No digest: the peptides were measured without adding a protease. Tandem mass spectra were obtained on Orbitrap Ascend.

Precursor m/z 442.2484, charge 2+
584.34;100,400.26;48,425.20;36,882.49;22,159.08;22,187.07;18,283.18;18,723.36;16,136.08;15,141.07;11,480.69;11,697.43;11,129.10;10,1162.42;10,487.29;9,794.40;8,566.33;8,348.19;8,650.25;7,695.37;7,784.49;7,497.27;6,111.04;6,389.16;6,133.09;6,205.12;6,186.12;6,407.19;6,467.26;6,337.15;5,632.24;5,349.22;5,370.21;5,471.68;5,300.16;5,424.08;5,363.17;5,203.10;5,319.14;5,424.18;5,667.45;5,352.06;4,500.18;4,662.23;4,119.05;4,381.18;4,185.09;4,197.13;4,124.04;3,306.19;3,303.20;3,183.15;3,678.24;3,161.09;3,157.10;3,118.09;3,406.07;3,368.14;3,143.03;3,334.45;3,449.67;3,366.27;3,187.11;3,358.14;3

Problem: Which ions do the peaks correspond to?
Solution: {"118.09": "y(1)", "159.08": "a(2)", "187.07": "b(2)", "283.18": "internal PGK", "300.16": "b(3)", "303.20": "y(3)", "349.22": "y(7)++", "370.21": "internal SPGK", "400.26": "y(4)", "467.26": "internal PSPGK", "487.29": "y(5)", "566.33": "y(6)-H2O", "584.34": "y(6)", "697.43": "y(7)"}

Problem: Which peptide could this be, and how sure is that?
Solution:
  GELPSPGKV: firm